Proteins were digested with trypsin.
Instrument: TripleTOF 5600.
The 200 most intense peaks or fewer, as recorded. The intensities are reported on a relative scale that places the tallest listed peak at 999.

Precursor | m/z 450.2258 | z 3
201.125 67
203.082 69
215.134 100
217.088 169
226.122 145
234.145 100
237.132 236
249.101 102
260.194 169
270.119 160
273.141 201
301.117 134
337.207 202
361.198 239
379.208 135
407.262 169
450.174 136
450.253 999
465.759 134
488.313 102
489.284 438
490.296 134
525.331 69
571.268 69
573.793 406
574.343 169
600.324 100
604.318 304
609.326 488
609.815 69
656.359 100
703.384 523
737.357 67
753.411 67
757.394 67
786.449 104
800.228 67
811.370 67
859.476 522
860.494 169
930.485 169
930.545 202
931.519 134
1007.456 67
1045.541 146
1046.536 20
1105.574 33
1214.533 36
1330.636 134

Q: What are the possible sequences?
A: MATDAGVVDKWR, probability 0.99

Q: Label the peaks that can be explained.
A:
361.198 → y2
489.284 → y3
604.318 → y4
703.384 → y5
859.476 → y7
465.759 → y8²⁺
1045.541 → y9
573.793 → y10²⁺
609.326 → y11²⁺
203.082 → b2
600.324 → y11-H2O²⁺
1046.536 → y9 13C

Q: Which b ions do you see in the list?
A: b2.

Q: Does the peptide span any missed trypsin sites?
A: 1 skipped, after K10.

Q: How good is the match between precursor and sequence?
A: By calculation the m/z is 450.2274, which means an error of -3.7 ppm.